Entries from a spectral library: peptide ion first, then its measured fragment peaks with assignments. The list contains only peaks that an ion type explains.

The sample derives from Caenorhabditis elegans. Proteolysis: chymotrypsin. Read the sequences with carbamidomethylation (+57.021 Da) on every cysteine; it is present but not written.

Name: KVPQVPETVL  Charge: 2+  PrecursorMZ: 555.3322
(861.483, 999) = b8-H2O
(879.494, 819) = b8
(552.351, 722) = b5
(310.140, 629) = int(PET-H2O)
(328.151, 451) = int(PET)
(132.102, 415) = y1
(652.331, 353) = int(PQVPET)
(778.446, 337) = b7
(427.219, 335) = int(VPET)
(524.356, 321) = a5
(558.314, 314) = y5
(231.171, 308) = y2
(535.325, 301) = b5-NH3
(551.283, 238) = int(PQVPE)
(228.171, 219) = b2
(978.562, 174) = b9
(851.498, 156) = a8
(424.256, 133) = int(VPQV)
(453.282, 131) = b4
(540.303, 104) = y5-H2O
(761.420, 100) = b7-NH3
(649.401, 90) = b6
(950.567, 80) = a9
(960.552, 64) = b9-H2O
(882.495, 52) = y8
(436.256, 46) = b4-NH3
(657.384, 43) = y6
(200.176, 39) = a2
(750.450, 35) = a7
(332.219, 35) = y3
(210.160, 31) = b2-H2O
(534.341, 30) = b5-H2O
(425.288, 27) = a4
ID confidence: confident

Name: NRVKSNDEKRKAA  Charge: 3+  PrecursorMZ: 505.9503
(702.429, 999) = y6
(814.420, 685) = b7
(573.385, 675) = y5
(684.417, 557) = y6-H2O
(499.948, 486) = prec-H2O 3+
(498.315, 351) = b4
(817.454, 346) = y7
(407.713, 330) = b7 2+
(271.152, 283) = b2
(445.289, 276) = y4
(699.391, 262) = b6
(254.125, 252) = b2-NH3
(1426.796, 235) = b12
(943.467, 168) = b8
(585.348, 165) = b5
(797.387, 165) = b7-NH3
(370.222, 158) = b3
(623.348, 152) = y11 2+
(400.228, 136) = y7-H2O 2+
(228.170, 130) = int(VK)
(409.231, 124) = y7 2+
(202.083, 99) = int(SN)
ID confidence: confident

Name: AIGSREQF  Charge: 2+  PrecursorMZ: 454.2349
(723.342, 999) = y6
(157.134, 719) = a2
(185.129, 87) = b2
(120.081, 82) = imm F
(430.205, 67) = int(GSRE)
(301.162, 67) = int(GSR)
(666.321, 53) = y5
(705.333, 49) = y6-H2O
(166.087, 49) = y1
(276.135, 33) = y2-H2O
(836.426, 25) = y7
(714.390, 22) = a7
(579.291, 18) = y4
(742.385, 18) = b7
(294.145, 17) = y2
(562.263, 16) = y4-NH3
(112.087, 14) = imm R-NH3
(406.163, 12) = y3-NH3
(101.071, 12) = imm Q
(102.055, 11) = imm E
ID confidence: confident

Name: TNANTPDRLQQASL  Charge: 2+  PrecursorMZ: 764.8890
(1027.555, 999) = y9
(216.098, 808) = b2
(287.136, 297) = b3
(1111.552, 283) = b10
(1242.646, 270) = y11
(1313.684, 243) = y12
(219.134, 232) = y2
(1128.601, 230) = y10
(1083.557, 218) = a10
(738.391, 153) = int(PDRLQQ)
(815.476, 141) = y7
(1282.654, 126) = a12
(1010.527, 122) = y9-NH3
(1094.527, 111) = b10-NH3
(1211.616, 108) = a11
(1239.611, 107) = b11
(186.088, 106) = int(NA)
(955.496, 105) = a9
(870.409, 100) = b8
(269.125, 98) = b3-H2O
(132.102, 86) = y1
(983.493, 84) = b9
(1093.544, 83) = b10-H2O
(188.103, 75) = a2
(1009.544, 71) = y9-H2O
(384.152, 69) = b4-NH3
(400.220, 65) = y4-H2O
(502.228, 63) = b5
(401.179, 61) = b4
(198.088, 57) = b2-H2O
(200.103, 57) = int(QA)
(610.333, 56) = int(PDRLQ)
(1310.648, 51) = b12
(1110.586, 47) = y10-H2O
(1296.660, 44) = y12-NH3
(556.280, 43) = b10 2+
(1224.637, 41) = y11-H2O
(484.217, 40) = b5-H2O
(158.093, 40) = int(NA-CO)
(966.471, 39) = b9-NH3
(272.161, 37) = y3-H2O
(1221.605, 34) = b11-H2O
(257.125, 32) = int(QQ)
(172.108, 32) = int(QA-CO)
(482.273, 28) = int(PDRL)
(383.168, 28) = b4-H2O
(528.280, 27) = y5-H2O
(853.387, 27) = b8-NH3
(930.501, 26) = y8
(418.230, 25) = y4
ID confidence: confident

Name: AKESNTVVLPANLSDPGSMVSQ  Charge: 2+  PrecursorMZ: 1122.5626
(705.326, 999) = y7
(942.528, 503) = b9
(373.155, 464) = int(PGSM)
(472.224, 450) = int(PGSMV)
(598.286, 424) = int(PANLSD)
(234.109, 417) = y2
(242.114, 408) = int(PGS)
(283.141, 392) = int(PAN)
(730.375, 338) = b7
(396.225, 322) = int(LPAN)
(829.444, 313) = b8
(224.103, 233) = int(PGS-H2O)
(811.433, 216) = b8-H2O
(483.258, 169) = int(PANLS)
(914.532, 164) = a9
(559.256, 157) = int(PGSMVS)
(702.379, 146) = a7
(200.139, 145) = b2
(924.519, 140) = b9-H2O
(315.167, 130) = y3-H2O
(687.317, 116) = y7-H2O
(1539.813, 115) = b15
(217.082, 114) = y2-NH3
(513.232, 111) = b5-NH3
(613.293, 107) = b6-H2O
(801.449, 106) = a8
(402.199, 95) = int(SNTV)
(820.350, 92) = y8
(329.183, 91) = b3
(631.310, 84) = b6
(1522.774, 81) = b15-NH3
(1110.617, 79) = b11
(1780.927, 78) = b18
ID confidence: confident

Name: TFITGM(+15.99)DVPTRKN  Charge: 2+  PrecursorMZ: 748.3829
(221.129, 999) = a2
(249.124, 975) = b2
(615.359, 931) = y5
(1070.561, 594) = y10-CH4SO
(714.427, 466) = y6
(969.513, 402) = y9-CH4SO
(1134.559, 342) = y10
(598.332, 246) = y5-NH3
(1183.644, 226) = y11-CH4SO
(1033.513, 225) = y9
(829.454, 219) = y7
(697.401, 195) = y6-NH3
(483.305, 174) = int(PTRK)
(421.140, 116) = int(TGM(+15.99)D)
(362.208, 111) = b3
(1247.644, 102) = y11
(535.785, 93) = y10-CH4SO 2+
(812.430, 90) = y7-NH3
(1117.535, 80) = y10-NH3
(912.490, 78) = y8-CH4SO
(320.092, 69) = int(GM(+15.99)D)
(567.783, 63) = y10 2+
(624.328, 62) = y11 2+
(463.258, 58) = b4
(976.484, 56) = y8
(1016.486, 52) = y9-NH3
(517.260, 50) = y9 2+
(592.326, 49) = y11-CH4SO 2+
(716.380, 45) = prec-CH4SO 2+
(518.305, 41) = y4
(261.156, 36) = y2
(445.247, 35) = b4-H2O
(231.113, 34) = b2-H2O
ID confidence: confident